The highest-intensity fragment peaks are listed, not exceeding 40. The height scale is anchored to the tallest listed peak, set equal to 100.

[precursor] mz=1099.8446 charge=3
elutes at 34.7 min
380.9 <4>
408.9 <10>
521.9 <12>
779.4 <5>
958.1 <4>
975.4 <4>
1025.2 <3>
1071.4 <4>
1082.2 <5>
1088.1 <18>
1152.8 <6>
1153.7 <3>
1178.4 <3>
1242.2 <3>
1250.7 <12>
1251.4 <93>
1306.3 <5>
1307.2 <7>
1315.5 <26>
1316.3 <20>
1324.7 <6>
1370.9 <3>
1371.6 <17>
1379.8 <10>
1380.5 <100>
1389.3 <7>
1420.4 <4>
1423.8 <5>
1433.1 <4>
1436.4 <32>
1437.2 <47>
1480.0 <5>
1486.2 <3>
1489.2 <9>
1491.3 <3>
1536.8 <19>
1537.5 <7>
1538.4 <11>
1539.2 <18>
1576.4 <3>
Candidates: {"QPTVIEEPVYEQETYADEDHYEESLVGK": "fairly high, 90%"}
PTMs: none
Molecular formula: C145H213N33O55
Precursor error: +7.1 ppm
Measured neutral mass: 3296.512 Da
Ions assigned: [(1380.5, "y23++"), (1251.4, "y21++"), (1436.4, "y24++"), (1315.5, "y22++"), (1536.8, "y26++"), (1489.2, "b25-H2O++"), (1389.3, "b23-H2O++"), (1152.8, "y19++"), (1324.7, "b22-H2O++"), (779.4, "b7-H2O"), (1420.4, "y12"), (958.1, "y24+++"), (1071.4, "y18++"), (1242.2, "y21-H2O++"), (1486.2, "y25++"), (1178.4, "b20-H2O++")]

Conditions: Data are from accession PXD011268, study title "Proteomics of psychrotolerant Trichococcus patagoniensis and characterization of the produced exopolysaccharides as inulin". In terms of species, the sample is from Trichococcus patagoniensis. Sample conditions: strain: DSM 18806T; material: cells; treatment: growth at 0 °C; extract: French press lysate, in-gel tryptic digest; fraction: gel slice b. Proteins were subjected to digestion with trypsin. Instrument: LTQ Orbitrap, CID. The fragment scans are low resolution (about ±0.5 m/z).